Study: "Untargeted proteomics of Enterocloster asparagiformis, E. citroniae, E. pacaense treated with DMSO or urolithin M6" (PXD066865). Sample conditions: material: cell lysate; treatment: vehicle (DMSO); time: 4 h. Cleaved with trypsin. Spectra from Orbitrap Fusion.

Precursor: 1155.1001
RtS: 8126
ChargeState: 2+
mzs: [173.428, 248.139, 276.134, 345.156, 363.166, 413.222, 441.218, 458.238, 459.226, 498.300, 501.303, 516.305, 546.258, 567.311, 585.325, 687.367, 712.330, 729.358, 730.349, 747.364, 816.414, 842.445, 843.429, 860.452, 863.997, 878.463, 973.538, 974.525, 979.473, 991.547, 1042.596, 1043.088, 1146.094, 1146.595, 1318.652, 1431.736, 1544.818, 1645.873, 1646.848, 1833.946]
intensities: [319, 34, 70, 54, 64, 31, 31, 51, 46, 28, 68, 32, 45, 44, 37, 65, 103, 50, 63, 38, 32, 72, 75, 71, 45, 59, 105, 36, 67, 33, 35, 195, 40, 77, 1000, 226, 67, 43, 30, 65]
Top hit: QFSISTTLIPLEYEGESGPIK
How sure: 0.99
PTMs: none; Chemical formula: C105H165N23O35; Calculated monoisotopic mass: 2308.1838 Da; Matched intensity: 67%; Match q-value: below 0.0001; From protein: Elongation factor G (WMQ36_20370, A0ABV1DAC9); Location: 59-79; Neutral mass: 2308.186 Da; Order not fixed by the main ion series: Q1-F2, S5-T6, P10-E12, G15-E16, S17-K21
Interpreted peaks: 248.139 -> a2 | 276.134 -> b2 | 345.156 -> b3-H2O | 363.166 -> b3 | 458.238 -> b4-H2O | 459.226 -> b4-NH3 | 501.303 -> y5 | 546.258 -> b5-NH3 | 687.367 -> y7 | 747.364 -> b7-H2O | 816.414 -> y8 | 860.452 -> b8-H2O | 878.463 -> b8 | 973.538 -> b9-H2O | 974.525 -> b9-NH3 | 979.473 -> y9 | 991.547 -> b9 | 1146.094 -> p-H2O 2+ | 1146.595 -> p-NH3 2+ | 1318.652 -> y12 | 1431.736 -> y13 | 1544.818 -> y14 | 1645.873 -> y15 | 1833.946 -> y17